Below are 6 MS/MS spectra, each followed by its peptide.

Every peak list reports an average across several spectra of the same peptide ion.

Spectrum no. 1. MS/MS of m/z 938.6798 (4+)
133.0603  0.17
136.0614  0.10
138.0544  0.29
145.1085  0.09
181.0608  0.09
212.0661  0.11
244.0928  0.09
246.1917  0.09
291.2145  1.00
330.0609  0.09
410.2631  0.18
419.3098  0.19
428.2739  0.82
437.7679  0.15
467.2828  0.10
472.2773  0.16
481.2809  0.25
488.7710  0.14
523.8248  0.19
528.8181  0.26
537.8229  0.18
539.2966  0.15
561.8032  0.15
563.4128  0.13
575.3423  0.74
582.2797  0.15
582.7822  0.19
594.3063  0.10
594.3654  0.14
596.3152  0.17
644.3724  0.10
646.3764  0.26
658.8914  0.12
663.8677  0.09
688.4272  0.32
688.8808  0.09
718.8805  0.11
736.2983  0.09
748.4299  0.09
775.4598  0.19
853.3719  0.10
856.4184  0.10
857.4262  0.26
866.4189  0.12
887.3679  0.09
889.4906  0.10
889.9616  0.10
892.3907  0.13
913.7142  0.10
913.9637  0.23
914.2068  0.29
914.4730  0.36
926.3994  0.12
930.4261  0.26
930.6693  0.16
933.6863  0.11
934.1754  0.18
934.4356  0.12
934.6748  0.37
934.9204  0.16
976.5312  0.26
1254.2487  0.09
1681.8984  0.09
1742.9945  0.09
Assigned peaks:
  291.2145 y1 +K[iTRAQ4plex]
  428.2739 y2 +H
  575.3423 y3 +F
  688.4272 y4 +L
  775.4598 y5 +S
  976.5312 y7 +SN
  488.7710 y7^2
  539.2966 y8^2 +T
  596.3152 y9^2 +N
  646.3764 b3 +[iTRAQ4plex]-NK[iTRAQ4plex]D
  582.2797 b8^2
  857.4262 b11^2 +K[iTRAQ4plex]YD
  410.2631 y2-H2O
  934.1754 precursor-H2O^4
  145.1085 intact tag
  582.7822 b8^2 M+1
  934.4356 precursor-H2O^4 M+1
  934.6748 precursor-H2O^4 M+2
  934.9204 precursor-H2O^4 M+3
Best candidate: [iTRAQ4plex]-NK[iTRAQ4plex]DNNSSDK[iTRAQ4plex]YDC[Carbamidomethyl]NDDDNNNTSNSLFHK[iTRAQ4plex]
Estimated confidence: 90%
Other candidates: none found
Modifications: an iTRAQ 4-plex tag on the N-terminus, an iTRAQ 4-plex tag on K2, an iTRAQ 4-plex tag on K9, carbamidomethylation on C12 and an iTRAQ 4-plex tag on K27
Order not fixed by the main ion series: N1-D3, N4-D8, K9-D11, C12-N18, S21-N22

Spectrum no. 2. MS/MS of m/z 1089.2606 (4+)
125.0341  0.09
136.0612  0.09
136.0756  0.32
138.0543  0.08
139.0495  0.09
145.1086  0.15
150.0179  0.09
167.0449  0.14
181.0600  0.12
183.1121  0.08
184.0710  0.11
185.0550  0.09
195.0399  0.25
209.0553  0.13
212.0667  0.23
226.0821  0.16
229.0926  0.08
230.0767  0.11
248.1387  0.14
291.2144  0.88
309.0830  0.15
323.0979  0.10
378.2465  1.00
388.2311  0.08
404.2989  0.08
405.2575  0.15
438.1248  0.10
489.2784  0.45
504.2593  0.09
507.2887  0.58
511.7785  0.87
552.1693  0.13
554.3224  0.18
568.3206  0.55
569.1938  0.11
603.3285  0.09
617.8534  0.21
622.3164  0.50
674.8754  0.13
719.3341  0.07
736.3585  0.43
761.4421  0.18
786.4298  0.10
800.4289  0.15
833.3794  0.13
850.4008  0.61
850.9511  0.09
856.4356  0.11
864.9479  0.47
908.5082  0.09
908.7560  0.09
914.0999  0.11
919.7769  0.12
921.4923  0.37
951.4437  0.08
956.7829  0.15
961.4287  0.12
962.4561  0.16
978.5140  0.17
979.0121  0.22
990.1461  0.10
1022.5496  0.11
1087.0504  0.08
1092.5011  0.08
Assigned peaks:
  291.2144 y1 +K[iTRAQ4plex]
  378.2465 y2 +S
  507.2887 y3 +E
  622.3164 y4 +D
  736.3585 y5 +N
  850.4008 y6 +N
  1092.5011 y8 +NQ
  761.4421 b4
  908.5082 b5 +F
  1022.5496 b6 +N
  511.7785 b6^2
  568.3206 b7^2 +L
  617.8534 b8^2 +V
  674.8754 b9^2 +N
  800.4289 b11^2 +NH
  864.9479 b12^2 +E
  921.4923 b13^2 +I
  978.5140 b14^2 +N
  919.7769 b21^3
  962.4561 b22^3 +Q
  489.2784 y3-H2O
  719.3341 y5-NH3
  833.3794 y6-NH3
  961.4287 y7-NH3
  856.4356 b12-NH3^2
  229.0926 NN internal
  230.0767 ND internal
  136.0756 imm. Y
  145.1086 intact tag
  979.0121 b14^2 M+1
Best candidate: [iTRAQ4plex]-NK[iTRAQ4plex]TEFNLVNNHEINTDQNDNNQVYDNQNNDESK[iTRAQ4plex]
Estimated confidence: 99%
Other candidates: none found
Modifications: an iTRAQ 4-plex tag on the N-terminus, an iTRAQ 4-plex tag on K2 and an iTRAQ 4-plex tag on K33
Order not fixed by the main ion series: N1-E4, N10-H11, T15-N21, V23-D25, N26-Q27

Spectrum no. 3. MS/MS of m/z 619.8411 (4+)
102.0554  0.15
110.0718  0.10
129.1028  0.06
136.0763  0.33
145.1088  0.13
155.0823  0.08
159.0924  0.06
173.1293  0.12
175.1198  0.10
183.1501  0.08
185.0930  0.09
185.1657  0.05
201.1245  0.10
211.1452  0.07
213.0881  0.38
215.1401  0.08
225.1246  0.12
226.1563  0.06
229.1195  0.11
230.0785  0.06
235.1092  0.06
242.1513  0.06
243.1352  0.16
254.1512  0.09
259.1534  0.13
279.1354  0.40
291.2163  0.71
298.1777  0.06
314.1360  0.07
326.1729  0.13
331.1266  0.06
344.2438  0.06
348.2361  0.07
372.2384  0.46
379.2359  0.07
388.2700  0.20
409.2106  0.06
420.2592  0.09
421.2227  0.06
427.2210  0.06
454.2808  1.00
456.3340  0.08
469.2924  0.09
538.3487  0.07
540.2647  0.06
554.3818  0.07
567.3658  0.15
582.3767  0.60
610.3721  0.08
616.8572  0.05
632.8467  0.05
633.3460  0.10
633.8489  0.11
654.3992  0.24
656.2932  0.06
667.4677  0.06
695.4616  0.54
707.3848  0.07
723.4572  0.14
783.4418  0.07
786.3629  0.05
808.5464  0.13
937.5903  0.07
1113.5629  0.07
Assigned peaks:
  291.2163 y1 +K[iTRAQ4plex]
  454.2808 y2 +Y
  567.3658 y3 +I
  654.3992 y4 +S
  783.4418 y5 +E
  1113.5629 y8 +TND
  259.1534 b1 +[iTRAQ4plex]-N
  372.2384 b2 +I
  469.2924 b3 +P
  582.3767 b4 +I
  695.4616 b5 +I
  808.5464 b6 +L
  937.5903 b7 +E
  344.2438 a2
  554.3818 a4
  667.4677 a5
  173.1293 SI-CO internal
  183.1501 IP-CO internal
  185.0930 PD-CO internal
  201.1245 SI internal
  211.1452 IP internal
  213.0881 PD internal
  215.1401 IT internal
  225.1246 LE-H2O internal
  229.1195 DI internal
  230.0785 ND internal
  243.1352 LE internal
  314.1360 TPD internal
  326.1729 PDI internal
  331.1266 TND internal
  427.2210 TPDI internal
  656.2932 PDITND internal
  102.0554 imm. E
  136.0763 imm. Y
  145.1088 intact tag
Best candidate: [iTRAQ4plex]-NIPIILETPDITNDESIYK[iTRAQ4plex]
Estimated confidence: 99%
Other candidates: none found
Modifications: an iTRAQ 4-plex tag on the N-terminus and an iTRAQ 4-plex tag on K19
Protein's organism: Plasmodium falciparum
Order not fixed by the main ion series: T8-I11, T12-D14

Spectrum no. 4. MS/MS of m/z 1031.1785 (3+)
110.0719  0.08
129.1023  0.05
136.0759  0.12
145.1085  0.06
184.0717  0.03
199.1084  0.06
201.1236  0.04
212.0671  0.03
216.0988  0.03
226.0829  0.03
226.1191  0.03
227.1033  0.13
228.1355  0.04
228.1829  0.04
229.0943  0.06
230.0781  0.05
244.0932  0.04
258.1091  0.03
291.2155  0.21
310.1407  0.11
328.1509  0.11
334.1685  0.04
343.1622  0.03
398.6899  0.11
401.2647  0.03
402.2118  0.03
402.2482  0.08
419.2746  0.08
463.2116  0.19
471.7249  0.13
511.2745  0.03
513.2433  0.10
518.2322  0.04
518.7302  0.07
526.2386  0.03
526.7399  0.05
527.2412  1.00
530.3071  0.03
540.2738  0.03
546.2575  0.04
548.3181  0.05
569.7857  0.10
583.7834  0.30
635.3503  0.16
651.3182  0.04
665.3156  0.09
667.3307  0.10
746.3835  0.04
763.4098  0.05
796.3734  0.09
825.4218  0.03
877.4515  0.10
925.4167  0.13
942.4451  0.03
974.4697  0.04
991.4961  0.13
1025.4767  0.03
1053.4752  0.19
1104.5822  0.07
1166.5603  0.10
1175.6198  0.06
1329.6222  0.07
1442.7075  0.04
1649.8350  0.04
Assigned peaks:
  291.2155 y1 +K[iTRAQ4plex]
  419.2746 y2 +Q
  548.3181 y3 +E
  635.3503 y4 +S
  763.4098 y5 +Q
  877.4515 y6 +N
  991.4961 y7 +N
  1104.5822 y8 +L
  1175.6198 y9 +A
  1649.8350 y13
  825.4218 y13^2
  402.2118 b2 +[iTRAQ4plex]-QE
  667.3307 b4 +HQ
  334.1685 b4^2
  796.3734 b5 +E
  398.6899 b5^2
  925.4167 b6 +E
  463.2116 b6^2
  1053.4752 b7 +Q
  527.2412 b7^2
  1166.5603 b8 +I
  583.7834 b8^2
  1329.6222 b9 +Y
  665.3156 b9^2
  1442.7075 b10 +L
  401.2647 y2-H2O
  402.2482 y2-NH3
  530.3071 y3-H2O
  746.3835 y5-NH3
  974.4697 y7-NH3
  518.2322 b7-H2O^2
  518.7302 b7-NH3^2
  511.2745 a3
  1025.4767 a7
  199.1084 PE-CO internal
  216.0988 QS internal
  227.1033 PE internal
  228.1355 LN internal
  229.0943 NN internal
  258.1091 QE internal
  310.1407 PET-H2O internal
  328.1509 PET internal
  546.2575 PETFA internal
  110.0719 imm. H
  136.0759 imm. Y
  145.1085 intact tag
Best candidate: [iTRAQ4plex]-QEHQEEQIYLPETFALNNQSEQK[iTRAQ4plex]
Estimated confidence: 99%
Other candidates: none found
Modifications: an iTRAQ 4-plex tag on the N-terminus and an iTRAQ 4-plex tag on K23
Order not fixed by the main ion series: Q1-E2, H3-Q4, P11-F14

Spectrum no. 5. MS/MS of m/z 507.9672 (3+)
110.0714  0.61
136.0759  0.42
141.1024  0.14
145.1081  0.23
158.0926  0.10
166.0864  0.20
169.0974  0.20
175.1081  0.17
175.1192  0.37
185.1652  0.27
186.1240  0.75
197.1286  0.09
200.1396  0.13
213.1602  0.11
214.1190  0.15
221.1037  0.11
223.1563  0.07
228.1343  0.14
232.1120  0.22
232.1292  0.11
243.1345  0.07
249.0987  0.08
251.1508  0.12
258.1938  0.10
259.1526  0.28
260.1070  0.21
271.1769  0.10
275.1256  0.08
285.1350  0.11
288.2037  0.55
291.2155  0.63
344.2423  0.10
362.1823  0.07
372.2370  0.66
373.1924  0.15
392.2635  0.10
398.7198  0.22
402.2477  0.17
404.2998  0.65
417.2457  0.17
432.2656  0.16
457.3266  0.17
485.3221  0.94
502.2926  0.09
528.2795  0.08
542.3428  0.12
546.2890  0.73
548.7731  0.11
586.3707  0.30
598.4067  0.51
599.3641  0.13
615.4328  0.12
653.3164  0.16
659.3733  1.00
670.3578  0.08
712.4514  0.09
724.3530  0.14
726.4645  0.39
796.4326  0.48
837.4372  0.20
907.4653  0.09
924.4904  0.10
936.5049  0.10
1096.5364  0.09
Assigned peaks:
  175.1192 y1 +R
  288.2037 y2 +L
  417.2457 y3 +E
  546.2890 y4 +E
  659.3733 y5 +L
  796.4326 y6 +H
  398.7198 y6^2
  924.4904 y7 +Q
  259.1526 b1 +[iTRAQ4plex]-N
  372.2370 b2 +I
  485.3221 b3 +L
  598.4067 b4 +L
  726.4645 b5 +Q
  432.2656 b6^2 +H
  158.0926 y1-NH3
  271.1769 y2-NH3
  528.2795 y4-H2O
  907.4653 y7-NH3
  344.2423 a2
  457.3266 a3
  502.2926 precursor-NH3^3
  223.1563 HL-CO internal
  243.1345 LE internal
  251.1508 HL internal
  110.0714 imm. H
  145.1081 intact tag
Best candidate: [iTRAQ4plex]-NILLQHLEELR
Estimated confidence: 99%
Other candidates: none found
Modifications: an iTRAQ 4-plex tag on the N-terminus
Order not fixed by the main ion series: none

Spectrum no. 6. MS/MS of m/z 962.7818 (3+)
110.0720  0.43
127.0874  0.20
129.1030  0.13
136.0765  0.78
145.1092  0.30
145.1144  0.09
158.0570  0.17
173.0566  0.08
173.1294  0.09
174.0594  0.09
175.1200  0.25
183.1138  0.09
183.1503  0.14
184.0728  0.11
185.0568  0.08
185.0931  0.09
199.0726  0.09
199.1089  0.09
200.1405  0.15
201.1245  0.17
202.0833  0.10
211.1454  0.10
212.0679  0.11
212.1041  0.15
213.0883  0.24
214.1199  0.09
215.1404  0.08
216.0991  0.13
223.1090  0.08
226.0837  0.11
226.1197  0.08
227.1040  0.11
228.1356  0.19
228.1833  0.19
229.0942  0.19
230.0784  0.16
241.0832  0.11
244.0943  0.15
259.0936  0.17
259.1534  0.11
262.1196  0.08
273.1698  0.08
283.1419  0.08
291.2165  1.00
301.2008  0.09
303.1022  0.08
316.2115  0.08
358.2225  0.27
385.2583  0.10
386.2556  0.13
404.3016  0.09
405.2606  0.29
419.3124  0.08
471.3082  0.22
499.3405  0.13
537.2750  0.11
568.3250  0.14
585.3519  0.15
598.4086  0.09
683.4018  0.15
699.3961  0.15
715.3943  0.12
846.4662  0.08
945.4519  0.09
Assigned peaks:
  291.2165 y1 +K[iTRAQ4plex]
  405.2606 y2 +N
  568.3250 y3 +Y
  715.3943 y4 +F
  945.4519 y6 +DD
  259.1534 b1 +[iTRAQ4plex]-N
  358.2225 b2 +V
  471.3082 b3 +I
  585.3519 b4 +N
  699.3961 b5 +N
  846.4662 b6 +F
  136.0765 imm. Y
  145.1092 intact tag
Best candidate: [iTRAQ4plex]-NVINNFNDDSSYDSLVDDFYNK[iTRAQ4plex]
Estimated confidence: 99%
Other candidates: none found
Modifications: an iTRAQ 4-plex tag on the N-terminus and an iTRAQ 4-plex tag on K22
Order not fixed by the main ion series: N7-V16

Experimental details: Taxon: Plasmodium falciparum. Fragmentation technique: HCD.